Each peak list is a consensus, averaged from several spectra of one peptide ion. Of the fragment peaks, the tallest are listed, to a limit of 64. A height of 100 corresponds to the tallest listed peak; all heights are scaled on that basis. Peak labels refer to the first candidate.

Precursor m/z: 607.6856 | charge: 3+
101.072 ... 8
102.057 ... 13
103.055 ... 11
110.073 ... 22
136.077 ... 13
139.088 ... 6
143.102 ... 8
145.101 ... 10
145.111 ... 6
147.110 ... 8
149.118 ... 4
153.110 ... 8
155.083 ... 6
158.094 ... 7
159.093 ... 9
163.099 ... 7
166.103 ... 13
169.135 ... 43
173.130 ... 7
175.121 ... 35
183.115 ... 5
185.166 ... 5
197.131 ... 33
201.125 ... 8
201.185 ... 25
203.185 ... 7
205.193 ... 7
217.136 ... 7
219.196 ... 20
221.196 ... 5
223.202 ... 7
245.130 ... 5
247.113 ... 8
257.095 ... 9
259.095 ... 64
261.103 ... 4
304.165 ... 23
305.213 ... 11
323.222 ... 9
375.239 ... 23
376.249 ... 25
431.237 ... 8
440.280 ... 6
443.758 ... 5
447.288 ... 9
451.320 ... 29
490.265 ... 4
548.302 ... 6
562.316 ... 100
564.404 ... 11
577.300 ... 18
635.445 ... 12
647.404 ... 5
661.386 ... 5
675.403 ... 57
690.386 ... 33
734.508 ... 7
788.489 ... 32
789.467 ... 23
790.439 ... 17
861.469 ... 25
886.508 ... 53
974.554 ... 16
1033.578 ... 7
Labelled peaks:
158.094 y(1)-NH3
169.135 internal PV-CO
173.130 internal IS-CO
175.121 y(1)
183.115 internal IS-H2O
197.131 internal PV
201.125 internal IS
217.136 internal FP-CO
245.130 internal FP
305.213 whole tag
375.239 y(3)
376.249 b(1)
443.758 y(8)^2
447.288 b(2)
490.265 y(4)
562.316 b(3)
577.300 y(5)
647.404 a(4)
675.403 b(4)
690.386 y(6)
788.489 b(5)
886.508 y(8)
1033.578 y(9)
Putative IDs:
* [iTRAQ8plex]-AADILFPVISDSIR (prob. 0.99)
Mods: an iTRAQ 8-plex tag on the N-terminus
Molecular formula: C76[13C]7H137N20[15N]O24
Source protein: DNA-binding transcriptional repressor Mlc (mlc, P50456)
Residues: 347-360
Order not fixed by the main ion series: P7-V8, S12-I13

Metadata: The sample derives from Escherichia coli. Fragmentation type: HCD.